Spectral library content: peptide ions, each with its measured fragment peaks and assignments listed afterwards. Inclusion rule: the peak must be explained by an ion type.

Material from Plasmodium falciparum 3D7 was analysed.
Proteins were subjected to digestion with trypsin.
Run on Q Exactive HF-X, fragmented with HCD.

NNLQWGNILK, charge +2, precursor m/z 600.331
84.045	16	immonium Q-17
84.082	43	immonium K-17
86.097	100	immonium L/I
87.056	19	a1
129.103	70	y1-18
147.113	48	y1
212.067	22	b2-17
229.094	68	b2
260.198	17	y2
325.151	18	b3-17
342.178	27	b3
358.152	9	internal-WGN
544.346	20	y5
730.428	38	y6
841.464	18	y7-17
858.485	19	y7
971.569	13	y8
Assignment confidence: very high, 99%